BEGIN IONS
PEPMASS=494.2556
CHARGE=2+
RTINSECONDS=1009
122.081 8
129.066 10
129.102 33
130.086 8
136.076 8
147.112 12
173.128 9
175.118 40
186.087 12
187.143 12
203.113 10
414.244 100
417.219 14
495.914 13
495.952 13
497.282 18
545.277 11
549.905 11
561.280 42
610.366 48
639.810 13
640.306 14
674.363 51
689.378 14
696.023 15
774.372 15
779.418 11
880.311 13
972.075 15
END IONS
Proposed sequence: GAGQLM[+15.9949]PAAR, 0.99
PTMs: oxidation on M6
Molecular formula: C40H70N14O13S
Intensity explained: 54%
Backbone bonds with an ion: 6 of 9
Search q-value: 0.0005
From protein: Elongation factor 2 (SS50377_15477, V6LIQ4)
Position in protein: 700-709
Species: Spironucleus salmonicida
Neutral mass: 986.497 Da
Assigned peaks:
mz,ion
414.244,y4
674.363,y6
610.366,y6-CH4SO
561.280,y5
175.118,y1
497.282,y5-CH4SO
186.087,b3
129.066,b2

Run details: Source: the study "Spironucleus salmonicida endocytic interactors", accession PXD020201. Sample organism: Spironucleus salmonicida. Sample details: extract: native anti-HA co-immunoprecipitation eluate. The protein sample was treated with trypsin for digestion. Acquisition was done on Orbitrap Fusion Lumos.